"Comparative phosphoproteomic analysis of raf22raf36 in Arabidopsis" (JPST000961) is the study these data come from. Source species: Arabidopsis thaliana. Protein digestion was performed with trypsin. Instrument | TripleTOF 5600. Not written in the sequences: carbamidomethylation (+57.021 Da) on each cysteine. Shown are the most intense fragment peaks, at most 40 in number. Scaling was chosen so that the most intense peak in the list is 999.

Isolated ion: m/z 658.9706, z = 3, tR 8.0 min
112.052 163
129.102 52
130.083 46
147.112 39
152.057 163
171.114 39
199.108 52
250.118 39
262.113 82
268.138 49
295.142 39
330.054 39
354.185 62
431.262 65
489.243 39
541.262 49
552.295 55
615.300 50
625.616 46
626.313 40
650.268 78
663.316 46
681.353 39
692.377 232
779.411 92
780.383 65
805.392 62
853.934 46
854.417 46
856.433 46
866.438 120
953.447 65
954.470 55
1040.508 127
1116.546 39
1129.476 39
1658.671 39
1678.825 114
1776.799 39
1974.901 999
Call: TPS[+79.9663]QRPSTSSSSGGFNIGK - highly likely, 95%
PTMs: phosphorylation on S3 | Calculated monoisotopic mass: 1973.8844 Da | Error: +2.8 ppm | Backbone bonds with an ion: 10 of 18 | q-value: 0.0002 | Measured neutral mass: 1973.890 Da | Order not shown by the fragments: T1-P2, Q4-R5, P6-T8, G13-F15, I17-G18
Fragment matches: 1974.901 prec | 692.377 y7 | 1040.508 y11 | 866.438 y9 | 1678.825 y17-H3PO4 | 779.411 y8 | 650.268 b5 | 431.262 y4 | 805.392 y16++ | 552.295 b5-H3PO4 | 129.102 y1-H2O | 199.108 b2 | 663.316 y14++ | 626.313 prec-H3PO4+++ | 147.112 y1 | 171.114 a2 | 1658.671 b16 | 1776.799 y17